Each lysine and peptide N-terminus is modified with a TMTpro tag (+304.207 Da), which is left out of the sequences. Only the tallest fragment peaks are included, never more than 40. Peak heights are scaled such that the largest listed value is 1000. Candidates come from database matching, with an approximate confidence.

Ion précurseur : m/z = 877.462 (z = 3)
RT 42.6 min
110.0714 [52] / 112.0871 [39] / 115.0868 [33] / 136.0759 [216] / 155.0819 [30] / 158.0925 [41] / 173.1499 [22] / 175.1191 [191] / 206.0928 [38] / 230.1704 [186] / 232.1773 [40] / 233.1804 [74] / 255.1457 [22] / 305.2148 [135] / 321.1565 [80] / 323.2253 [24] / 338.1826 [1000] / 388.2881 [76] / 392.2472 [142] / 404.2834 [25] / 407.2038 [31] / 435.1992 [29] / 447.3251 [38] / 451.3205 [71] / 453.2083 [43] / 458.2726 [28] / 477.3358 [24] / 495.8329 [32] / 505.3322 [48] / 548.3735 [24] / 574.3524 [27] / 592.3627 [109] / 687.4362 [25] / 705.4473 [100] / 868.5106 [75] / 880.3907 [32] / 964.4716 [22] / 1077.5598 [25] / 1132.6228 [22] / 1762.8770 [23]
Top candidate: SISLYYTGEKGQNQDYR [high, 99%]
Intensity explained: 73%
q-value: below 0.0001
Source protein: Nucleolin (NCL, P19338)
Organism: Homo sapiens
Order not fixed by the main ion series: Y6-T7, G8-K10, G11-Q14
Marked peaks: imm R-NH3 = 112.0871; imm Y = 136.0759; y1-NH3 = 158.0925; y1 = 175.1191; tag ion = 305.2148; y2-NH3 = 321.1565; y2 = 338.1826; b1 = 392.2472; y3-H2O = 435.1992; y3 = 453.2083; a2 = 477.3358; b2 = 505.3322; b3-H2O = 574.3524; b3 = 592.3627; b4-H2O = 687.4362; b4 = 705.4473; b5 = 868.5106; y7 = 880.3907; b7 = 1132.6228; y12 = 1762.8770

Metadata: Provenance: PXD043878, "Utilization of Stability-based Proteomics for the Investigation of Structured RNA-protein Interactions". The sample derives from Homo sapiens. Sample conditions: strain: LNCaP; material: nuclear lysate. Proteolysis was carried out with trypsin. Spectra were recorded on Orbitrap Exploris 480 using HCD fragmentation.